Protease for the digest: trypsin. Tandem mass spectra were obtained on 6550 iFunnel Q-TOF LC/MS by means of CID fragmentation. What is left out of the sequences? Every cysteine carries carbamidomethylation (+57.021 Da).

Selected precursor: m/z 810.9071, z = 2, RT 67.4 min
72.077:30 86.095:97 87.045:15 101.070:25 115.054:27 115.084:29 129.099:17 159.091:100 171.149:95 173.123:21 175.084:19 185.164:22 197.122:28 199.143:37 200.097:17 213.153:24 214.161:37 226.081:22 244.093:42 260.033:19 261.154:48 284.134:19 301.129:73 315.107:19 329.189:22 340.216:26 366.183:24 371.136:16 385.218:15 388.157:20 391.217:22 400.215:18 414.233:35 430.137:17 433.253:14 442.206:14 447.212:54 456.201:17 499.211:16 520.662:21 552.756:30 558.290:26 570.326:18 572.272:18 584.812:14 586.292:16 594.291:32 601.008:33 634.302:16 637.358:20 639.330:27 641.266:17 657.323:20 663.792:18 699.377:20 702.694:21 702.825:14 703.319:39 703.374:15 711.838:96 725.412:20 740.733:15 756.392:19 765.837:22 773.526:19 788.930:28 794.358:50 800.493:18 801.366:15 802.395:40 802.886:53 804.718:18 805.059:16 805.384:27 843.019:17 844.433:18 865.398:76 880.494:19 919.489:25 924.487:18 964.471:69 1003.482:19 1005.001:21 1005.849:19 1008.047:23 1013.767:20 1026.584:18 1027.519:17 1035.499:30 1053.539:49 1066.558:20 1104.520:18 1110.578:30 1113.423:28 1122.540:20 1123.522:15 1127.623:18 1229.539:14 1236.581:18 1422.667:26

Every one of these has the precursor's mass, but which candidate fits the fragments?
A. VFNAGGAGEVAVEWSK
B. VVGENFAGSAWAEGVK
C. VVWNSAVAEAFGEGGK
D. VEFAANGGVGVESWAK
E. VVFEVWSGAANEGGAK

Answer: C
Count of matched b and y ions: 0 for A, 5 for B, 17 for C, 0 for D and 3 for E.

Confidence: 0.99
Annotated peaks:
m/z 72.077: immonium V
m/z 159.091: immonium W
m/z 171.149: a2
m/z 199.143: b2
m/z 226.081: GEG-H2O internal
m/z 244.093: GEG internal
m/z 261.154: y3
m/z 385.218: b3
m/z 388.157: WNS internal
m/z 447.212: y5
m/z 552.756: y12-H2O++
m/z 586.292: b5
m/z 594.291: y6
m/z 639.330: b6-H2O
m/z 657.323: b6
m/z 702.825: y14-H2O++
m/z 703.319: y14-NH3++
m/z 711.838: y14++
m/z 756.392: b7
m/z 794.358: y8
m/z 802.395: p-NH3++
m/z 865.398: y9
m/z 964.471: y10
m/z 1027.519: b10
m/z 1035.499: y11
m/z 1104.520: y12-H2O
m/z 1122.540: y12
m/z 1236.581: y13
m/z 1422.667: y14